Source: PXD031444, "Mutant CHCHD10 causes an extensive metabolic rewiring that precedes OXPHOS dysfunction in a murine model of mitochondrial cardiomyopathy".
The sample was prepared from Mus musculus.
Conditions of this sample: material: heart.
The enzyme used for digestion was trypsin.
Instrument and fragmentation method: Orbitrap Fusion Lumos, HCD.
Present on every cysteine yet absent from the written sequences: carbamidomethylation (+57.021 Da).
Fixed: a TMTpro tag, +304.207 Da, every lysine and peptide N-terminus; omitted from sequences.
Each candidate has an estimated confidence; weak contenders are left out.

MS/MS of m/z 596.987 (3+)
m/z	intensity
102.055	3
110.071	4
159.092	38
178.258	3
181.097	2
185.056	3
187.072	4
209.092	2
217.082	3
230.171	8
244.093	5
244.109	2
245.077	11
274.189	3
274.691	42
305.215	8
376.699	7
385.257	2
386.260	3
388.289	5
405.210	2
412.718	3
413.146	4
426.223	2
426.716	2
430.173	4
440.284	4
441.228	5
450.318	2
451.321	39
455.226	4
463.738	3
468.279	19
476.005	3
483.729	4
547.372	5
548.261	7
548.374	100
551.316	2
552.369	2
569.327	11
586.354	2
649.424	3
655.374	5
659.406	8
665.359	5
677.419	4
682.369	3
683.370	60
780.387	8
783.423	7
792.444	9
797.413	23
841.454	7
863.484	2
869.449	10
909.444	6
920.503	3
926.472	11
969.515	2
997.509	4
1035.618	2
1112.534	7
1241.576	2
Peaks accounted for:
451.321	y1
548.374	y2
274.691	y2^2
677.419	y3
792.444	y4
863.484	y5
920.503	y6
441.228	y9^3
468.279	b1
569.327	b2
683.370	b3
869.449	b4
926.472	b5
997.509	b6
1112.534	b7
1241.576	b8
659.406	y3-H2O
551.316	b2-H2O
665.359	b3-H2O
909.444	b5-NH3
440.284	a1
655.374	a3
841.454	a4
969.515	a6
187.072	internal AD
217.082	internal DE-CO
244.093	internal GAD
244.109	internal WG
245.077	internal DE
430.173	internal WGAD
102.055	immonium E
159.092	immonium W
305.215	cleaved tag
Potential peptides:
* YTNWGADEPK [confident]
Mods: only the fixed ones
Theoretical neutral mass: 1787.9339 Da
Bond coverage: 9 of 9
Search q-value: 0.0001
Protein match: Macrophage mannose receptor 1 (Mrc1, Q61830)
Position in protein: 1175-1184
Taxon: Mus musculus